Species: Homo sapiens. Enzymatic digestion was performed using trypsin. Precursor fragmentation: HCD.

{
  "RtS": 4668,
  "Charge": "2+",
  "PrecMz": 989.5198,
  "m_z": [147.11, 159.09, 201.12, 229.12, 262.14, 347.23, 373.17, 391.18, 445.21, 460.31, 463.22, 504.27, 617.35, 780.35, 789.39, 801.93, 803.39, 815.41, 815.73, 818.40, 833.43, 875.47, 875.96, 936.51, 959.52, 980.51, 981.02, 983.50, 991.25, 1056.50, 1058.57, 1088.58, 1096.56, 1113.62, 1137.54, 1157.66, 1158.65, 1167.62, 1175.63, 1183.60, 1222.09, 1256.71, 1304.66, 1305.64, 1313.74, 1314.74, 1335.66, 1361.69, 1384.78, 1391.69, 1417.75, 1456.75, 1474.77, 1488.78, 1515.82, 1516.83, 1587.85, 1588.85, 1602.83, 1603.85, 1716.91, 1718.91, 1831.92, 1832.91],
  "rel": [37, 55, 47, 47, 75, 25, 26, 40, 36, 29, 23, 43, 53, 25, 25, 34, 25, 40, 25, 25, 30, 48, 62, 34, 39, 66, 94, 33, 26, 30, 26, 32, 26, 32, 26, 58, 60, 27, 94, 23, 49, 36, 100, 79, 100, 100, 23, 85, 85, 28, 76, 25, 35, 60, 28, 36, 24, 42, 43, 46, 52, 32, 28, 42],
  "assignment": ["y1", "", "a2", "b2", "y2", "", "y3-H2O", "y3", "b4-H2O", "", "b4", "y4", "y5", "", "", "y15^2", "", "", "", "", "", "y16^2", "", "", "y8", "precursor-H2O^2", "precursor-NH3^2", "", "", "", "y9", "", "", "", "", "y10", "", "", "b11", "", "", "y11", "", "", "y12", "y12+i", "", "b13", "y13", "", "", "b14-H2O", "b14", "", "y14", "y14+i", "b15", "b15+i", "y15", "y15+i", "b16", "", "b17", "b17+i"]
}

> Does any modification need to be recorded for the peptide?
None to report.

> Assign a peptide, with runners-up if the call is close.
EVFSMAGVVVRADILEDK
P(correct): 99%